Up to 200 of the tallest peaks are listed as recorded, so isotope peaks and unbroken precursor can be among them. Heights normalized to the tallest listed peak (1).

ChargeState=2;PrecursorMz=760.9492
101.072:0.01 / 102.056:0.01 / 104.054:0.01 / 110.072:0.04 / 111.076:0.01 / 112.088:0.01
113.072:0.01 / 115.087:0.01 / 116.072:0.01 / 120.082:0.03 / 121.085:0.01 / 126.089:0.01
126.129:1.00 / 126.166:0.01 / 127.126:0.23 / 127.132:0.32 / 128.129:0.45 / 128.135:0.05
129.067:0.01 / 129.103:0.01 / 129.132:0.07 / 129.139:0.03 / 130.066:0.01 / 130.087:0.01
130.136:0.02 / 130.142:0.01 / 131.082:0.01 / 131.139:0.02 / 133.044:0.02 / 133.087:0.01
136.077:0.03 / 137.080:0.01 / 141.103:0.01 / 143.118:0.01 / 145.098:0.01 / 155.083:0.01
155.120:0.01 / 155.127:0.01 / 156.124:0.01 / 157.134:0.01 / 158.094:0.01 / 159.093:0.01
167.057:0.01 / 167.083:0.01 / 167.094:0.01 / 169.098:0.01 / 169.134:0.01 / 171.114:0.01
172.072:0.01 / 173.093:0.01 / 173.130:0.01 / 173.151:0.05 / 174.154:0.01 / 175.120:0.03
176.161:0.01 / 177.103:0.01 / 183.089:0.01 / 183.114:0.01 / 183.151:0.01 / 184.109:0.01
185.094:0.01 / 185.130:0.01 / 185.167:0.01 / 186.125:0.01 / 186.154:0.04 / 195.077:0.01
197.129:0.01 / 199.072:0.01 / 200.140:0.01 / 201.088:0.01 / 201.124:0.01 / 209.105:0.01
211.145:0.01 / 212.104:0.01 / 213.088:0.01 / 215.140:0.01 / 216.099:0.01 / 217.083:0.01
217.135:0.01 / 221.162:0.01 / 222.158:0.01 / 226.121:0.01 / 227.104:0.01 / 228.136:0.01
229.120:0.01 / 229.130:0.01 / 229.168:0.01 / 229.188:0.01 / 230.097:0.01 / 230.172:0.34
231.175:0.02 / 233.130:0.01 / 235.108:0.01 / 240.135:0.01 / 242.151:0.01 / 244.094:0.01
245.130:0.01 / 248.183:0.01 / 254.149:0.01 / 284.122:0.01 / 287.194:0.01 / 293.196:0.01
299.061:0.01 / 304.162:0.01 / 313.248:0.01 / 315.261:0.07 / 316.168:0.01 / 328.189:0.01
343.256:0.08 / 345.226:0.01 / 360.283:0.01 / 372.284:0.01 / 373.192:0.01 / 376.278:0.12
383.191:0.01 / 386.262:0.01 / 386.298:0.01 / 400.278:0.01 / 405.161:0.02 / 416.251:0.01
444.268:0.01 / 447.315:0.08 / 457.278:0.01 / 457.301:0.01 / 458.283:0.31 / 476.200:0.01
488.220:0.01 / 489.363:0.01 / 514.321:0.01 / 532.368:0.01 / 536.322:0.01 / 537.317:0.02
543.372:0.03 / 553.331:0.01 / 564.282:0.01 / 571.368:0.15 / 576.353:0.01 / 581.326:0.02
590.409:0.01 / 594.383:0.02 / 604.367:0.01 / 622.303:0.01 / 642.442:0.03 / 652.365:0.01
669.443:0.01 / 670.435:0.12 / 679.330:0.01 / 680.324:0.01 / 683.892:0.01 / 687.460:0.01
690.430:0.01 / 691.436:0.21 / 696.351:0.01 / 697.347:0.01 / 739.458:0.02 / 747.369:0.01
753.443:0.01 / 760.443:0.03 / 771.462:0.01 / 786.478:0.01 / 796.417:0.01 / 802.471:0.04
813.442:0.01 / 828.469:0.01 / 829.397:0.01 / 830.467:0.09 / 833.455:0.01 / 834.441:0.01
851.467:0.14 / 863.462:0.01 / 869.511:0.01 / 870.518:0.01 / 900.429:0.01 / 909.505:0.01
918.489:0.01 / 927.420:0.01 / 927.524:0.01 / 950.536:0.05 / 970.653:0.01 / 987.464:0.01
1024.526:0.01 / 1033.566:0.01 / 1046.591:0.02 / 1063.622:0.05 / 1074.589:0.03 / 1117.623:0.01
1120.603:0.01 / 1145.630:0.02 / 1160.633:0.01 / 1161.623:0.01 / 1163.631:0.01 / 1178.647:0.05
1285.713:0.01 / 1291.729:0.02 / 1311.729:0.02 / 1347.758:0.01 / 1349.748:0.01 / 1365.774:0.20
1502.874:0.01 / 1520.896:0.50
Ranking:
1) (tmt)-IDLVC(cam)PFAK(tmt) [0.99]
Theoretical neutral mass: 1519.8838 Da | Explained intensity: 81% | Bonds covered: 8 of 8 | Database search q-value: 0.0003 | Protein: ATP synthase subunit beta (atpD, Q0K5M7) | Location: 140-148 | Protein's organism: Cupriavidus necator | Measured neutral mass: 1519.884 Da | Order taken from the database: none
What each peak is:
* 120.082 = imm F
* 121.085 = imm F isotope
* 126.129 = reporter
* 127.126 = reporter
* 127.132 = reporter
* 128.129 = reporter
* 128.135 = reporter
* 129.132 = reporter
* 129.139 = reporter
* 130.136 = reporter
* 130.142 = reporter
* 131.139 = reporter
* 133.044 = imm C(cam)
* 201.124 = internal DL-CO
* 217.135 = internal PF-CO
* 229.120 = internal DL
* 230.172 = whole tag
* 231.175 = whole tag isotope
* 245.130 = internal PF
* 315.261 = a1
* 316.168 = internal PFA
* 328.189 = internal DLV
* 343.256 = b1
* 373.192 = internal LVC(cam)
* 376.278 = y1
* 405.161 = internal C(cam)PF
* 447.315 = y2
* 458.283 = b2
* 476.200 = internal C(cam)PFA
* 488.220 = internal DLVC(cam)
* 543.372 = a3
* 571.368 = b3
* 594.383 = y3
* 642.442 = a4
* 670.435 = b4
* 691.436 = y4
* 802.471 = a5
* 830.467 = b5
* 834.441 = y5-NH3
* 851.467 = y5
* 909.505 = b6-H2O
* 927.524 = b6
* 950.536 = y6
* 1046.591 = y7-NH3
* 1063.622 = y7
* 1074.589 = b7
* 1145.630 = b8
* 1160.633 = y8-H2O
* 1161.623 = y8-NH3
* 1178.647 = y8
* 1520.896 = parent

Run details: The analysed material came from Cupriavidus necator H16. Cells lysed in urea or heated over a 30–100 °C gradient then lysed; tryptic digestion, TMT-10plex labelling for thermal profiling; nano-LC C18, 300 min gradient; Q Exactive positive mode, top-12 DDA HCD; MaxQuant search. Proteins were cut into peptides with trypsin. The mass spectrometer used for acquisition was Q Exactive. Multiply charged fragments may be listed at their singly charged m/z, since the data were charge-deconvoluted.